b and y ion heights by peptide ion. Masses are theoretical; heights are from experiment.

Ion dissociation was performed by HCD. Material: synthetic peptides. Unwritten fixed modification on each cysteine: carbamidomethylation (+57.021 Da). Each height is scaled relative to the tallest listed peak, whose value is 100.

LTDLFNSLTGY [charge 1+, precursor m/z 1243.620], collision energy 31
182.081 4 y1
215.139 18 b2
239.103 4 y2
330.166 100 b3
340.150 18 y3
443.250 36 b4
540.266 4 y5
590.318 21 b5
704.361 12 b6
791.393 26 b7
904.477 5 b8

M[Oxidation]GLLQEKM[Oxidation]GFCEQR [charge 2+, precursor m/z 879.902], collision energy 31
175.119 20 y1
205.064 30 b2
303.178 45 y2
318.148 100 b3
431.232 22 b4
432.220 8 y3
559.291 15 b5
592.251 28 y4
664.790 12 y10++
688.333 12 b6
721.332 32 y11++
796.341 65 y6
806.385 5 y13++
943.376 43 y7
1071.471 35 y8
1200.514 42 y9
1328.572 28 y10
1441.656 8 y11

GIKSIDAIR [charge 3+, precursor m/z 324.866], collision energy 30
171.113 16 b2
175.119 70 y1
288.203 52 y2
299.208 7 b3
359.240 100 y3
386.240 23 b4
401.743 10 y7++
474.267 72 y4
499.324 3 b5
587.351 13 y5
614.351 3 b6
674.383 41 y6

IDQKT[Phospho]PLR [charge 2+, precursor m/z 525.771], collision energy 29
175.119 29 y1
229.118 18 b2
347.686 5 y5++
357.177 19 b3
385.256 86 y3
411.715 48 y6++
469.229 100 y7++
485.272 16 b4
566.270 14 y4
666.286 8 b5
694.365 22 y5
822.423 7 y6
876.423 4 b7
937.450 21 y7

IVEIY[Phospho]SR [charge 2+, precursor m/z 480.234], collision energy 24
175.119 2 y1
213.160 56 b2
262.151 3 y2
342.202 13 b3
374.157 4 y5++
423.691 11 y6++
505.181 20 y3
618.265 35 y4
747.307 100 y5
846.376 29 y6

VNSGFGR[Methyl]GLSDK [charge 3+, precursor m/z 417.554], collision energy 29
147.113 23 y1
214.119 13 b2
262.140 11 y2
349.172 10 y3
373.711 8 y7++
447.246 14 y8++
475.756 30 y9++
519.277 100 y5
576.294 67 y11++
746.416 10 y7
893.484 5 y8
950.505 10 y9
1037.537 2 y10

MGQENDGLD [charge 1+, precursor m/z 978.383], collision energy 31
317.128 100 b3
446.170 50 b4
533.220 19 y5
560.213 30 b5
675.240 42 b6
732.262 18 b7
845.346 15 b8

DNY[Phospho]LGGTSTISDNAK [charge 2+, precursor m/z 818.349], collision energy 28
147.113 3 y1
230.077 20 b2
332.193 8 y3
447.220 3 y4
473.107 92 b3
534.252 29 y5
586.191 10 b4
643.212 4 b5
647.336 10 y6
748.384 5 y7
835.416 20 y8
936.463 11 y9
993.485 27 y10
1050.506 100 y11
1163.590 33 y12
1406.620 4 y13

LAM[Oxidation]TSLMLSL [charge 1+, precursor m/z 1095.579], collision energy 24
332.164 4 b3
433.212 3 b4
520.244 10 b5
633.328 29 b6
764.368 68 b7
877.452 100 b8
911.458 3 y8
964.484 58 b9

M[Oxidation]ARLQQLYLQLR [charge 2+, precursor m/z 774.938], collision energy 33
175.119 100 y1
529.346 20 y4
692.409 40 y5
701.420 60 y11++
805.493 40 y6
857.466 20 b7
933.552 40 y7
1020.530 40 b8
1061.610 40 y8
1174.694 60 y9

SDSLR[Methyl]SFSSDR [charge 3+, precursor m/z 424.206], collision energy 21
175.119 2 y1
203.066 16 b2
232.609 1 y4++
290.098 2 b3
377.178 4 y3
404.203 1 b7++
434.717 9 y7++
464.210 12 y4
491.259 10 y8++
534.775 100 y9++
592.289 22 y10++
698.310 1 y6

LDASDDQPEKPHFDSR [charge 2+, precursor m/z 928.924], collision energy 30
175.119 5 y1
229.118 7 b2
262.151 80 y2
300.155 5 b3
377.178 7 y3
524.246 6 y4
617.241 14 b6
620.807 14 y10++
661.305 4 y5
678.321 18 y11++
745.300 18 b7
758.358 100 y6
779.350 6 y13++
814.869 56 y14++
886.453 21 y7
1099.490 5 b10
1112.548 79 y9
1240.607 8 y10
1595.697 14 b14

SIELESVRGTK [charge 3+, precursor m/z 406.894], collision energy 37
147.113 21 y1
201.123 22 b2
248.160 4 y2
305.182 13 y3
324.195 10 y6++
330.166 4 b3
388.717 8 y7++
445.259 11 y8++
461.283 20 y4
509.780 2 y9++
560.352 18 y5
647.383 100 y6
776.426 100 y7
889.510 10 y8

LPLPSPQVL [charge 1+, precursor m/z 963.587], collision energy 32
132.102 2 y1
211.144 31 b2
324.228 14 b3
359.229 4 y3
421.281 7 b4
456.282 100 y4
508.313 17 b5
543.314 9 y5
640.366 64 y6
733.424 8 b7
753.451 8 y7
832.493 10 b8
850.503 9 y8